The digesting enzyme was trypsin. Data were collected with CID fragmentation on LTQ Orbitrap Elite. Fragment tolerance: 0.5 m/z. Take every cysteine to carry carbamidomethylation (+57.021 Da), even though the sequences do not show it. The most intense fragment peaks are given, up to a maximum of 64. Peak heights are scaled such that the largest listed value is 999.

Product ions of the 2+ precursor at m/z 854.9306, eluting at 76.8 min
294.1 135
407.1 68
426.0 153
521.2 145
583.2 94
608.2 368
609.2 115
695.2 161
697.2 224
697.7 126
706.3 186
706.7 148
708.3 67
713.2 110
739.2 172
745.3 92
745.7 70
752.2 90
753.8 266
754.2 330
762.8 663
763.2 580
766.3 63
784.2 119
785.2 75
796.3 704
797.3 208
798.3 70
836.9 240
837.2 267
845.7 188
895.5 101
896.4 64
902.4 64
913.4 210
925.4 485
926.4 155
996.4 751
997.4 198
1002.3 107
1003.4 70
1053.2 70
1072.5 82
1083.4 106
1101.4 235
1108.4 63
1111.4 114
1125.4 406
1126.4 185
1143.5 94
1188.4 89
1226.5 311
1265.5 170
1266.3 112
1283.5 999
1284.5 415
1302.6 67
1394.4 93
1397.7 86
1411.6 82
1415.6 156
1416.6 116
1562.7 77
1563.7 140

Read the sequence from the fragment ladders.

Precursor m/z 854.9306 at 2+ works out to 1707.847 Da neutral mass.

y fragments, read from the C-terminus, starting with one water and one proton (19.018):
y2 294.1: +275.1 = tentatively C(+57.02) + D, or F + K/Q, or K/Q + M(+15.99), order unknown
y3 407.1: +113.0 = L/I
y4 521.2: +114.1 = N
y5 608.2: +87.0 = S
y6 739.2: +131.0 = M
y7 796.3: +57.1 = G
y8 925.4: +129.1 = E
y9 996.4: +71.0 = A
y10 1125.4: +129.0 = E
y11 1226.5: +101.1 = T
y12 1283.5: +57.0 = G
y13 1411.6: +128.1 = K/Q
Mass difference, last y ion to MH+: 297.3 = tentatively C(+57.02) + H, order unknown

The b ladder begins at 1.007 (a proton) and is read from the N-terminus:
b ion 713.2: +712.2 = residues left unassigned
b ion 784.2: +71.0 = A
b ion 913.4: +129.2 = E
b ion 1101.4: +188.0 = tentatively G + M, or S + T, order unknown
b ion 1188.4: +87.0 = S
b ion 1302.6: +114.2 = N
b ion 1415.6: +113.0 = L/I
b ion 1562.7: +147.1 = F
MH+ less water exceeds the last b ion by 128.1, corresponding to K/Q

Together the steps give [gap 297.3](K/Q)GTEAEGMSNLF(K/Q), with each open stretch written as its mass. L = Leu or Ile.

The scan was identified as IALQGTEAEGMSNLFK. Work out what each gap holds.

Gap 297.3 -> IAL (297.205)
Total: 1707.850 Da calculated, 1707.847 Da from the precursor.

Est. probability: 99%
Fragment annotation: {"1283.5": "y12", "996.4": "y9", "796.3": "y7", "762.8": "y14^2", "925.4": "y8", "1284.5": "y12 13C", "1125.4": "y10", "608.2": "y5", "1226.5": "y11", "753.8": "y14-18^2", "1101.4": "b11", "697.2": "y13-18^2", "913.4": "b9", "797.3": "y7 13C", "997.4": "y9 13C", "845.7": "precursor-18^2", "706.3": "y13^2", "1126.4": "y10 13C", "739.2": "y6", "1265.5": "y12-18", "695.2": "b7-18", "1415.6": "b14", "926.4": "y8 13C", "521.2": "y4", "294.1": "y2", "784.2": "b8", "1416.6": "b14 13C", "609.2": "y5 13C", "1266.3": "y12-18 13C", "713.2": "b7", "1083.4": "b11-18", "895.5": "b9-18", "1188.4": "b12", "1411.6": "y13", "1562.7": "b15", "785.2": "b8 13C", "407.1": "y3", "1302.6": "b13", "766.3": "b8-18", "1108.4": "y10-17"}